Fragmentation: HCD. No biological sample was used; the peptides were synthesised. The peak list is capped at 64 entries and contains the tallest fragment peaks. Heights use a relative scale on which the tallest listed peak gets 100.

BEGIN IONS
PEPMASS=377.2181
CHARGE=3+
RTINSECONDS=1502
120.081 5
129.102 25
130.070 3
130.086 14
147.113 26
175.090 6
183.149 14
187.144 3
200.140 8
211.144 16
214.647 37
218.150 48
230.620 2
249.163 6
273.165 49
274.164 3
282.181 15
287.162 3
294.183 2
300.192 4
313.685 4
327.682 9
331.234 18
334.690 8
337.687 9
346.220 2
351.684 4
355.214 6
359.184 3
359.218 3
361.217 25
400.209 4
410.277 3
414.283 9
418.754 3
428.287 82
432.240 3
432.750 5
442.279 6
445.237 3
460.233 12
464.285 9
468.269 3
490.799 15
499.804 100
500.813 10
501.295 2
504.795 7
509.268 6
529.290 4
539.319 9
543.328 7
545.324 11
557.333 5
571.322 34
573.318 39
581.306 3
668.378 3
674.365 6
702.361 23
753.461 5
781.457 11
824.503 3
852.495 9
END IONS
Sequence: MARTLEPLAK
Probability: 0.99
Formula: C49H88N14O14S
Calculated mass: 1128.6325 Da
Precursor error: -0.0 ppm
Bonds covered: 9 of 9
Neutral mass: 1128.632 Da
Assignments: 147.113 = y1, 218.150 = y2, 331.234 = y3, 428.287 = y4, 214.647 = y4^2+, 557.333 = y5, 464.285 = y8^2+, 499.804 = y9^2+, 359.184 = b3, 460.233 = b4, 230.620 = b4^2+, 573.318 = b5, 287.162 = b5^2+, 702.361 = b6, 351.684 = b6^2+, 400.209 = b7^2+, 129.102 = y1-H2O, 130.086 = y1-NH3, 200.140 = y2-H2O, 410.277 = y4-H2O, 539.319 = y5-H2O, 490.799 = y9-H2O^2+, 175.090 = a2, 432.240 = a4, 545.324 = a5, 674.365 = a6, 183.149 = int(PL-CO), 211.144 = int(PL), 282.181 = int(PLA), 442.279 = int(ARTL)